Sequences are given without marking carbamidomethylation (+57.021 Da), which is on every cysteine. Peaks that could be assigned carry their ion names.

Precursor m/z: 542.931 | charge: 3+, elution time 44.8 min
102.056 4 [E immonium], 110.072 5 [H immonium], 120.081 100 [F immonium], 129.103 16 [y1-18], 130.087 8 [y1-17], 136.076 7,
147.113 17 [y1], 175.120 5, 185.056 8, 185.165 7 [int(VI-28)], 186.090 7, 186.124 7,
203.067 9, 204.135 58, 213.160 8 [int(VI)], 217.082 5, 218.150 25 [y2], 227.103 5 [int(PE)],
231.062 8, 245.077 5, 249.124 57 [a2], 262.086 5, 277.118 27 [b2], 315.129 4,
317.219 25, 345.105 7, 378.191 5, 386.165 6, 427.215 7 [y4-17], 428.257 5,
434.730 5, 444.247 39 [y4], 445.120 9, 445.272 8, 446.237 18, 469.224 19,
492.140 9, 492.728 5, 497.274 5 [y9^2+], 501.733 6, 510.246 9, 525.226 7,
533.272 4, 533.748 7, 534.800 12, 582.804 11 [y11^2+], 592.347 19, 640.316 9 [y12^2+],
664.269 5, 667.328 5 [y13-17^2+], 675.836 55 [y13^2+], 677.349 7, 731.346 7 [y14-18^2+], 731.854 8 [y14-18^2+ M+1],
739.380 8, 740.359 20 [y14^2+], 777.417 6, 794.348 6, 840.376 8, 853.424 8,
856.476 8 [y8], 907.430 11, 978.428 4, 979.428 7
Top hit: FEAN[Deamidated]GNHAEVIPEAK - 95%
Mods: deamidation on N4
Formula: C71H107N19O25
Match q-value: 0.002
Observed mass: 1625.771 Da
Residues the ladder does not order: G5-N6, A8-I11, P12-E13

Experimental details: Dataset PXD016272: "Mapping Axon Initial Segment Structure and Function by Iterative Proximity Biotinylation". The specimen is from Rattus norvegicus. Conditions of this sample: strain: Sprague-Dawley; material: primary hippocampal neurons; extract: streptavidin pull-down of biotinylated proteins. Peptides were generated by digestion with trypsin. Fragmentation was carried out by HCD.